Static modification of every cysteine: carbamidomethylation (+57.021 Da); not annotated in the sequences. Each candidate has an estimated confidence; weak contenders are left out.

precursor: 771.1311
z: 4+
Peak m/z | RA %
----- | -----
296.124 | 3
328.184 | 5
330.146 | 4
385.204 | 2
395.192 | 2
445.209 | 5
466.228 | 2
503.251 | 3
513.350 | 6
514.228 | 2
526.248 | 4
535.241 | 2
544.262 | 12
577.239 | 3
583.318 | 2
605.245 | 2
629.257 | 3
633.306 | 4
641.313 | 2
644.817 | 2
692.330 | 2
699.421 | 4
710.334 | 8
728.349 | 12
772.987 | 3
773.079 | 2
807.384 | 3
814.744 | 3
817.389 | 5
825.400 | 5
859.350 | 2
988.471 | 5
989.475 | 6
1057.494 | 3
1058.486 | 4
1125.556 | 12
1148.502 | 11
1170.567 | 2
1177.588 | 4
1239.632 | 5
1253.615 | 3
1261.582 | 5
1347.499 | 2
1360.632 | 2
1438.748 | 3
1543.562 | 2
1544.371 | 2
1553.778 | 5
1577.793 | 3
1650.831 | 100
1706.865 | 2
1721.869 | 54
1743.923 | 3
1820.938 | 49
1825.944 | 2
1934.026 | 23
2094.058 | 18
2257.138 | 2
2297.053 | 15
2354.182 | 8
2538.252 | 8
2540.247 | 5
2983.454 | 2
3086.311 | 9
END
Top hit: VVETDPSPYCIVAPDTVIHCEGEPIKR (high, 99%)
PTMs: only the fixed ones; Molecular formula: C134H213N35O44S2; Calculated mass: 3080.4947 Da; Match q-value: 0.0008; Protein: Transitional endoplasmic reticulum ATPase (VCP, P55072); Residues: 165-191; Organism: Homo sapiens; Order not fixed by the main ion series: V1-E3, T4-D5, T16-I18, H19-E21, G22-E23, P24-R27
Annotated peaks: 328.184 -> b3, 445.209 -> int. PSPY, 513.350 -> y4, 526.248 -> b5-H2O, 544.262 -> b5, 605.245 -> int. PSPYC, 633.306 -> int. PYCIV, 641.313 -> b6, 699.421 -> y6, 710.334 -> b7-H2O, 728.349 -> b7, 807.384 -> b8-H2O, 825.400 -> b8, 988.471 -> b9, 989.475 -> b9 13C, 1125.556 -> y9, 1148.502 -> b10, 1177.588 -> y20 2+, 1261.582 -> b11, 1360.632 -> b12, 1438.748 -> y12, 1553.778 -> y13, 1650.831 -> y14, 1721.869 -> y15, 1820.938 -> y16, 1934.026 -> y17, 2257.138 -> y19, 2354.182 -> y20, 2538.252 -> y22

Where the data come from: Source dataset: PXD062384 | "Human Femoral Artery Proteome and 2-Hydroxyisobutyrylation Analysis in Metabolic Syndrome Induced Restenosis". Taxon: Homo sapiens. Digestion was done with trypsin. Spectra were acquired on timsTOF Pro. Processing: isotope clusters collapsed and converted to charge 1; other peaks left as measured.